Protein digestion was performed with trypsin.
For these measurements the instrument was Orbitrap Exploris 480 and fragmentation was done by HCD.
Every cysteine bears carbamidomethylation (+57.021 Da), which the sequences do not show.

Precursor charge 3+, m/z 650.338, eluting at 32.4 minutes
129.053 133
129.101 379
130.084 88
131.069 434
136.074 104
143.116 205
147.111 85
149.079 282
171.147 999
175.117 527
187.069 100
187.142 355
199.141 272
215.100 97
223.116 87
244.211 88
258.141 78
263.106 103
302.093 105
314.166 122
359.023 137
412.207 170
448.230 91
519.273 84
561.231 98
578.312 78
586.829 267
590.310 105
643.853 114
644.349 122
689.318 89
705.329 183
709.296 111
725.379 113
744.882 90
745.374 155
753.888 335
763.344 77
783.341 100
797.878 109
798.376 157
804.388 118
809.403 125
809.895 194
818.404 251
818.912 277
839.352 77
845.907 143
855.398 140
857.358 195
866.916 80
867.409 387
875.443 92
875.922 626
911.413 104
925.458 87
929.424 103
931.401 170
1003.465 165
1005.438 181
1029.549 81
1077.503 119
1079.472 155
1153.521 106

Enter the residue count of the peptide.
17 amino acid residues.

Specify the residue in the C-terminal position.
R (arginine).

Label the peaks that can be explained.
y1 at 175.117, y10^2 at 586.829, y11^2 at 643.853, y12^2 at 725.379, y13^2 at 753.888, y14^2 at 818.404, y15^2 at 875.922, y16^2 at 925.458, b2 at 199.141, b3 at 314.166, b15^2 at 809.895, y10-NH3^2 at 578.312, y13-H2O^2 at 744.882, y13-NH3^2 at 745.374, y14-H2O^2 at 809.403, y15-H2O^2 at 866.916, y15-NH3^2 at 867.409, b8-NH3 at 857.358, a2 at 171.147, internal EG at 187.069, internal VD at 215.100, internal DEG at 302.093, Imm-Y at 136.074, y11^2 M+1 at 644.349, y14^2 M+1 at 818.912

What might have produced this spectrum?
VVDEGYNPSYGARPLRR
Confidence: 99%

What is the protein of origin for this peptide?
Chaperone protein ClpC1, chloroplastic (CLPC1, Q9FI56), residues 854 to 870 (shared; other genes: 1).

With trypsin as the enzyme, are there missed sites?
Number missed: 1, directly after R16.

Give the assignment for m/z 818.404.
m/z 818.404 represents y14^2, namely the last 14 residues (EGYNPSYGARPLRR), charge 2+.